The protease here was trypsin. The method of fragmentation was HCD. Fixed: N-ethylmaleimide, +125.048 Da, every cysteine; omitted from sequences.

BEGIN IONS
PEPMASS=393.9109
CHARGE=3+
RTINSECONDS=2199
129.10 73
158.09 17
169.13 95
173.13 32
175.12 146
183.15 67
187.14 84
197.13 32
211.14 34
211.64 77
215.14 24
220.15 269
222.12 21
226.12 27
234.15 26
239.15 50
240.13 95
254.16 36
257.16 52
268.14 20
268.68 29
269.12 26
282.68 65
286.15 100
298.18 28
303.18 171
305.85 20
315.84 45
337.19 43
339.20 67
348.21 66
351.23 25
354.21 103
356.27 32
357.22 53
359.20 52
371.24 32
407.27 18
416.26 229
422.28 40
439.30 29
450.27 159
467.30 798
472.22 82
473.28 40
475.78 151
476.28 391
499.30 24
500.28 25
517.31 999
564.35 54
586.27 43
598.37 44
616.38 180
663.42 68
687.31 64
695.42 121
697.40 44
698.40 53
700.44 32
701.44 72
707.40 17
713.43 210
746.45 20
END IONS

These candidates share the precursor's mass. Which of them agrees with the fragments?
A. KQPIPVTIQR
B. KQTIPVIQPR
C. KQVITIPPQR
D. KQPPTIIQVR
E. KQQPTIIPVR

The answer is A. How many b and y ions does each candidate match? 14 for A, 2 for B, 3 for C, 3 for D and 3 for E.

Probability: 0.99
Fragment ions: 175.12 is y1 +R, 303.18 is y2 +Q, 416.26 is y3 +I, 517.31 is y4 +T, 616.38 is y5 +V, 713.43 is y6 +P, 357.22 is y6^2, 257.16 is b2 +KQ, 354.21 is b3 +P, 467.30 is b4 +I, 234.15 is b4^2, 564.35 is b5 +P, 282.68 is b5^2, 663.42 is b6 +V, 158.09 is y1-NH3, 286.15 is y2-NH3, 499.30 is y4-H2O, 500.28 is y4-NH3, 598.37 is y5-H2O, 695.42 is y6-H2O, 348.21 is y6-H2O^2, 239.15 is b2-H2O, 240.13 is b2-NH3, 337.19 is b3-NH3, 450.27 is b4-NH3, 746.45 is b7-H2O, 439.30 is a4, 169.13 is internal PV-CO, 183.15 is internal PI-CO, 187.14 is internal TI-CO, 197.13 is internal PV, 211.14 is internal PI, 215.14 is internal TI, 226.12 is internal QP, 298.18 is internal PVT, 339.20 is internal QPI, 407.27 is internal PIPV